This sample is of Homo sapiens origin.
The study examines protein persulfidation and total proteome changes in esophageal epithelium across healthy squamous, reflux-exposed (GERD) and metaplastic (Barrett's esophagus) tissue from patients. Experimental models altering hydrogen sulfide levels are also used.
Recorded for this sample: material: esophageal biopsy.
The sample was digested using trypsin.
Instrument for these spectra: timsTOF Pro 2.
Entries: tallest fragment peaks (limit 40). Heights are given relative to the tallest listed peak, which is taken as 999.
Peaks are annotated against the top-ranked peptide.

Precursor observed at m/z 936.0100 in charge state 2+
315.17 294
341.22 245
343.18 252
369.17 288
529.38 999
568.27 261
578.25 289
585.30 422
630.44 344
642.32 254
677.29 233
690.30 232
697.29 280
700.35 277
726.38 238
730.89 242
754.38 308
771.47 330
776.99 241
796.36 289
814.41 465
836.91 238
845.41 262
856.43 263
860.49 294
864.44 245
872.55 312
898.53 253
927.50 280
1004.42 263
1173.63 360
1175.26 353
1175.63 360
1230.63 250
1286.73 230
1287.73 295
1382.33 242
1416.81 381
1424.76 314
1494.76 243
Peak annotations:
y5 529.38
b6-NH3 568.27
b6 585.30
y8 872.55
parent-NH3(2+) 927.50
y10 1173.63
y11 1286.73
y11 isotope 1287.73
b14-H2O 1494.76
Proposed sequence: SALANQIDWTEIGLIVK, probability 90%
Modifications: none | Molecular formula: C85H139N21O26 | Precursor error: -7.8 ppm | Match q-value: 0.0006 | Source protein: Ribosome quality control complex subunit NEMF (NEMF, O60524) | Residues: 367-383